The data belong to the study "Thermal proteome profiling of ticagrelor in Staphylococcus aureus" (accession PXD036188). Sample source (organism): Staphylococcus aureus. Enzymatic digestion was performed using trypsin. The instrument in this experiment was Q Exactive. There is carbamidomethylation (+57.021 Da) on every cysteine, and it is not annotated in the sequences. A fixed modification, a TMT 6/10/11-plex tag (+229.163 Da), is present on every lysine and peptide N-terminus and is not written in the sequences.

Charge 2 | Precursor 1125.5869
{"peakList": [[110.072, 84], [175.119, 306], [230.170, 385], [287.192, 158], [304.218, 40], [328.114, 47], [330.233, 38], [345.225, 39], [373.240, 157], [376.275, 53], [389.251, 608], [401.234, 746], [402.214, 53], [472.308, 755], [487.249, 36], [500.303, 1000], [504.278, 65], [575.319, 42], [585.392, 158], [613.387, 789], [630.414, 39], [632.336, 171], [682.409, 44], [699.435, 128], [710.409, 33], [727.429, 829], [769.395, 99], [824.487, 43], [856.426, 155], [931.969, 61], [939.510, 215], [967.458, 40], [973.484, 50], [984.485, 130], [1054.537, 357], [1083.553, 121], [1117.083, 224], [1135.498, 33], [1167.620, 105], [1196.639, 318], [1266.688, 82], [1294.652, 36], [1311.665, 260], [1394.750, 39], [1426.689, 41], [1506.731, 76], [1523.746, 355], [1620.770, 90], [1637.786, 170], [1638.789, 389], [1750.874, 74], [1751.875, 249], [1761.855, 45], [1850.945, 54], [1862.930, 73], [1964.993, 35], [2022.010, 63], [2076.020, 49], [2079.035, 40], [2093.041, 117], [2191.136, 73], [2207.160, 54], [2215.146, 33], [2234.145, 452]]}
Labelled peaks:
- y1 +R, 175.119
- y3 +TL, 389.251
- y4 +D, 504.278
- y5 +A, 575.319
- y6 +G, 632.336
- y7 +H, 769.395
- y8 +S, 856.426
- y9 +Q, 984.485
- y10 +V, 1083.553
- y11 +I, 1196.639
- y12 +D, 1311.665
- y13 +D, 1426.689
- y14 +P, 1523.746
- y15 +N, 1637.786
- y16 +I, 1750.874
- b1 +G, 287.192
- b2 +N, 401.234
- b3 +V, 500.303
- b4 +I, 613.387
- b5 +N, 727.429
- b6 +P, 824.487
- b7 +D, 939.510
- b8 +D, 1054.537
- b9 +I, 1167.620
- b10 +V, 1266.688
- b11 +Q, 1394.750
- y4-NH3, 487.249
- y9-NH3, 967.458
- y14-NH3, 1506.731
- y15-NH3, 1620.770
- b5-NH3, 710.409
- b17-NH3 2+, 973.484
- a2, 373.240
- a3, 472.308
- a4, 585.392
- a5, 699.435
- prec-NH3 2+, 1117.083
- int(PDD), 328.114
- immonium H, 110.072
- whole tag, 230.170
Proposed peptide: GNVINPDDIVQSHGADTLR
Certainty: 0.99
Also possible: nothing close
Modifications: only the fixed ones
Chemical formula: C92[13C]4H157N28[15N]O33
Precursor error: -0.5 ppm
Bond coverage: 17 of 18
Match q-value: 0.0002
Species: Staphylococcus aureus
Precursor neutral mass: 2249.159 Da
Order taken from the database: T17-L18